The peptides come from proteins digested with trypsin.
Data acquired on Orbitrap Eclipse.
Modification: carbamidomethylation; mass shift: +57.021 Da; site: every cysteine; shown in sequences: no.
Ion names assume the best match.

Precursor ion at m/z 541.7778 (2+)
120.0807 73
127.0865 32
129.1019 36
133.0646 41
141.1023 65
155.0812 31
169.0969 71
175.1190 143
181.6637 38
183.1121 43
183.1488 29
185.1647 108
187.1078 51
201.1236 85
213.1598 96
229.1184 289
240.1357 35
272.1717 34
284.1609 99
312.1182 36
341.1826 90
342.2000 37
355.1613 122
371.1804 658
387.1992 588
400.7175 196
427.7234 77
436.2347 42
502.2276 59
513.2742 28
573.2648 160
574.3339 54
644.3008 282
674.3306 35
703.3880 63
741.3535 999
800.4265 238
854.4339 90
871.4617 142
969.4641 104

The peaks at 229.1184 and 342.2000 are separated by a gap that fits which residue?
The gap is 113.0816, which matches leucine or isoleucine (L/I), residue mass 113.0841.

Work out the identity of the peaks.
175.1190 [y1] | 387.1992 [y3] | 502.2276 [y4] | 573.2648 [y5] | 644.3008 [y6] | 741.3535 [y7] | 371.1804 [y7 2+] | 854.4339 [y8] | 427.7234 [y8 2+] | 969.4641 [y9] | 229.1184 [b2] | 342.2000 [b3] | 201.1236 [a2] | 141.1023 [PA-CO internal] | 169.0969 [PA internal] | 240.1357 [PAA internal] | 355.1613 [PAAD internal]

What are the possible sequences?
{"IDLPAADPDR": "near certain, 99%"}